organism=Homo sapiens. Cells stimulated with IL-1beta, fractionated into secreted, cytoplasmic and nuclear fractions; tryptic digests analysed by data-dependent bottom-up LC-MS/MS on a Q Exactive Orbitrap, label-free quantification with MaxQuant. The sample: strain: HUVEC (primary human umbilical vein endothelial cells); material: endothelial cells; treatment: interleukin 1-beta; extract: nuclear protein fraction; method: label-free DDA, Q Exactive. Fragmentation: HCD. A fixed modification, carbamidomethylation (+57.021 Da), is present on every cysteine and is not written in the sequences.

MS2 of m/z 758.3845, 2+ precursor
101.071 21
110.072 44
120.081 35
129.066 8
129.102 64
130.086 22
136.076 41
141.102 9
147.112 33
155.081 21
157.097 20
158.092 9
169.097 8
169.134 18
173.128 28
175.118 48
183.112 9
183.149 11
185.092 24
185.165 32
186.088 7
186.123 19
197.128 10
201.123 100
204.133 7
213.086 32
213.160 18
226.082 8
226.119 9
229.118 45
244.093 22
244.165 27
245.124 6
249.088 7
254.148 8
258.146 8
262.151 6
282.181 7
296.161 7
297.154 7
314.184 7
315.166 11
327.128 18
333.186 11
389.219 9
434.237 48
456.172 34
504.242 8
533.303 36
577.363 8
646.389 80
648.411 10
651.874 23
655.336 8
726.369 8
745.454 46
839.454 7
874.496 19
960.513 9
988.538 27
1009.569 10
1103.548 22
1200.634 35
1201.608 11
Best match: DLSPDNEVLVTASR - 99%
Mods: none; Precursor error: -2.1 ppm; Share of listed intensity explained: 39%; Cleavages seen: 10 of 13; Taxon: Homo sapiens
Peak annotations: 158.092 y_1-NH3; 175.118 y_1; 201.123 a_2; 229.118 b_2; 245.124 y_2-NH3; 262.151 y_2; 327.128 PDN internal; 333.186 y_3; 434.237 y_4; 456.172 PDNE internal; 533.303 y_5; 646.389 y_6; 745.454 y_7; 874.496 y_8; 988.538 y_9